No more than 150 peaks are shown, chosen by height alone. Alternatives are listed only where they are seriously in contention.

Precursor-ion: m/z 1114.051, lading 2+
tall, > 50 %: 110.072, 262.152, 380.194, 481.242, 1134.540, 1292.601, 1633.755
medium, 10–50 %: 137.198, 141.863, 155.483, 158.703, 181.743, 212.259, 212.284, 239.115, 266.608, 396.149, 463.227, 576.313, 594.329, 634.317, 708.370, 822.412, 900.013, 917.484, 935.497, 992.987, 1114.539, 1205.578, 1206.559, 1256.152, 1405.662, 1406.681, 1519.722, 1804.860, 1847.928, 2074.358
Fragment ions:
ion	m/z
imm(H)	110.072
internal HT	239.115
y2	262.152
b3	380.194
b4-H2O	463.227
b4	481.242
b5-H2O	576.313
b5	594.329
y6	634.317
b6	708.370
b7	822.412
b8-H2O	917.484
b8	935.497
y19 2+	992.987
y11	1134.540
y12	1205.578
y13	1292.601
y18	1847.928
Assignment: LEHTINNLSASGENLTAAESR
Estimated confidence: high, 99%
PTMs: none | Chemical formula: C91H151N29O36 | Intensity explained: 64% | Backbone bonds with an ion: 11 of 20 | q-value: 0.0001 | Protein match: Flagellin (hag, P02968) | Position in protein: 242-262 | Species: Bacillus subtilis | Residues whose order the peaks leave open: L1-E2, S11-L15, T16-E19, S20-R21

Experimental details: Species: Bacillus subtilis subsp. subtilis str. 168. The proteins underwent trypsin digestion. The measurements were made on Q Exactive.